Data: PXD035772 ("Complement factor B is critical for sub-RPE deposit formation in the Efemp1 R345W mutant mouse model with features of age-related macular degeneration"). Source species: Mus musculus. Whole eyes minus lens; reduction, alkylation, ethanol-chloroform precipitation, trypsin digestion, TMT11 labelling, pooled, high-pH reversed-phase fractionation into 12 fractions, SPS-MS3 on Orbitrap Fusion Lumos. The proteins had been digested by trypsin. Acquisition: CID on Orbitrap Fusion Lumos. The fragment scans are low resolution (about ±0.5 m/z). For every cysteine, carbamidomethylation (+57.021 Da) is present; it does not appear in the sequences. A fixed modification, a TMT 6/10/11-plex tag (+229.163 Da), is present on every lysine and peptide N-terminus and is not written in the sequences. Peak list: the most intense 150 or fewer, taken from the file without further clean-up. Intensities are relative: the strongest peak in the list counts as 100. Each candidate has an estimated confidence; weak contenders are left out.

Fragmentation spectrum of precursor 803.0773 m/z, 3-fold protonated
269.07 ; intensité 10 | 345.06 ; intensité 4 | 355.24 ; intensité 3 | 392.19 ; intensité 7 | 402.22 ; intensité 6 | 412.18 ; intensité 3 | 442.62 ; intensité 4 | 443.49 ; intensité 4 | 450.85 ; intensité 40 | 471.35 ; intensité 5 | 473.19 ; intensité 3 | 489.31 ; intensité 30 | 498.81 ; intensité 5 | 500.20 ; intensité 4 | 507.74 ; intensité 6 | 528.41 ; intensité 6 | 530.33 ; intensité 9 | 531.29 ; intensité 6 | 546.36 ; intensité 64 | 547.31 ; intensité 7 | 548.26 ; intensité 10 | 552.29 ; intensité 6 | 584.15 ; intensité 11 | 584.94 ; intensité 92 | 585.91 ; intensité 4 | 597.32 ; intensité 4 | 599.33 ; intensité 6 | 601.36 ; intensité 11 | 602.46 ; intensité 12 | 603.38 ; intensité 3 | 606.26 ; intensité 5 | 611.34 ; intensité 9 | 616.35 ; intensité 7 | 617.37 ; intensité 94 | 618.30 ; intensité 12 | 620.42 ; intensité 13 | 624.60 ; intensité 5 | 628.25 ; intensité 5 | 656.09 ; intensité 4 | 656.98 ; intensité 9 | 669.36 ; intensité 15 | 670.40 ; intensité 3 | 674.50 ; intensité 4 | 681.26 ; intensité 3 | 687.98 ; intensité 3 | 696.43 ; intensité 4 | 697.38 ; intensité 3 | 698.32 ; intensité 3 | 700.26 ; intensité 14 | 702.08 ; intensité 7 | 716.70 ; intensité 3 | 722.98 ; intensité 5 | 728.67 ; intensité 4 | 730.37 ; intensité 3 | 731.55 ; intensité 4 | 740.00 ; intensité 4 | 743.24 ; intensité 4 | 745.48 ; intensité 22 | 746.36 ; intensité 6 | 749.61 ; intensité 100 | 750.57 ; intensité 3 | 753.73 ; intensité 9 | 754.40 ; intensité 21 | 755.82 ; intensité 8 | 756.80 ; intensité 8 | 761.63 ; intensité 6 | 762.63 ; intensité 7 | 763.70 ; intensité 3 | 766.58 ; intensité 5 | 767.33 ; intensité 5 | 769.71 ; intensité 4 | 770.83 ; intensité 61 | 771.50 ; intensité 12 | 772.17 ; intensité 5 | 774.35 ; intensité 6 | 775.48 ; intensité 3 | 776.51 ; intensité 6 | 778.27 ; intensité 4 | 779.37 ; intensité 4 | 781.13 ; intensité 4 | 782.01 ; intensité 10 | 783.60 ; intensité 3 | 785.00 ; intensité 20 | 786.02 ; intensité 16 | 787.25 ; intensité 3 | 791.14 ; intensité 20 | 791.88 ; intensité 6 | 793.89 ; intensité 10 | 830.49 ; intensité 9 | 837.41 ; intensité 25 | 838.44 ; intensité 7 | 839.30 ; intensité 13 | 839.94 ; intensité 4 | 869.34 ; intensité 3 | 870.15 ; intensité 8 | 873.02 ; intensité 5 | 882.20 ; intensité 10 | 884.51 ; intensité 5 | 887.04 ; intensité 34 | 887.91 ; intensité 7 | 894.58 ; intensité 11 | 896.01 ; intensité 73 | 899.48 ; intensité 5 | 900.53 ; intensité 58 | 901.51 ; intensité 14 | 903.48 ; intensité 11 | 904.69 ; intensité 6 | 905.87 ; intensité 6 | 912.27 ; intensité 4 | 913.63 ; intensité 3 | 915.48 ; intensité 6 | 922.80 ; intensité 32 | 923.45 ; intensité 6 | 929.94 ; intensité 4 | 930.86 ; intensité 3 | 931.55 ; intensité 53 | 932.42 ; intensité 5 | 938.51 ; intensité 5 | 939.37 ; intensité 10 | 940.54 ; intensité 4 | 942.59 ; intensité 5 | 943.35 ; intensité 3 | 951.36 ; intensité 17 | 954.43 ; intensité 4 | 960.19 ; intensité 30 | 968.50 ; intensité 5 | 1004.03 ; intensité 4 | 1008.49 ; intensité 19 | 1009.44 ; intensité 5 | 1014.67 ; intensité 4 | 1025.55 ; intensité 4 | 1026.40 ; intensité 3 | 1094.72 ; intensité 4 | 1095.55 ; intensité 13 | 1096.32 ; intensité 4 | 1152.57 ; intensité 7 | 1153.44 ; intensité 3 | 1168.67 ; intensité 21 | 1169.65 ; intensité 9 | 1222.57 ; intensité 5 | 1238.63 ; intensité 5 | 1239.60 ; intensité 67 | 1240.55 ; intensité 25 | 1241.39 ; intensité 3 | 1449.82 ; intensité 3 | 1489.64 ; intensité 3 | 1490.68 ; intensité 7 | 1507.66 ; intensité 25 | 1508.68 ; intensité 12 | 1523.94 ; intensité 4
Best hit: DGPP[Oxidation]GPAGNSGSPGNP[Oxidation]GIAGP[Oxidation]K
Conf.: moderate, 70%
Annotated peaks:
| m/z | ion |
|---|---|
| 402.22 | b2 |
| 450.85 | y7^2+ |
| 489.31 | y2 |
| 546.36 | y3 |
| 547.31 | y3 M+1 |
| 584.94 | y10^2+ |
| 599.33 | y4-H2O |
| 611.34 | b12-H2O^2+ |
| 617.37 | y4 |
| 618.30 | y4 M+1 |
| 620.42 | b12^2+ |
| 656.98 | y12^2+ |
| 669.36 | b5 |
| 670.40 | b5 M+1 |
| 700.26 | y13^2+ |
| 730.37 | y5 |
| 745.48 | b15-H2O^2+ |
| 754.40 | b15^2+ |
| 830.49 | b17-H2O^2+ |
| 837.41 | b7 |
| 838.44 | b7 M+1 |
| 839.30 | b17^2+ |
| 887.04 | b18-H2O^2+ |
| 894.58 | b8 |
| 896.01 | b18^2+ |
| 900.53 | y7 |
| 901.51 | y7 M+1 |
| 931.55 | b19^2+ |
| 960.19 | b20^2+ |
| 1008.49 | b9 |
| 1009.44 | b9 M+1 |
| 1014.67 | y8 |
| 1095.55 | b10 |
| 1152.57 | b11 |
| 1153.44 | b11 M+1 |
| 1168.67 | y10 |
| 1169.65 | y10 M+1 |
| 1239.60 | b12 |
| 1240.55 | b12 M+1 |
| 1507.66 | b15 |
| 1508.68 | b15 M+1 |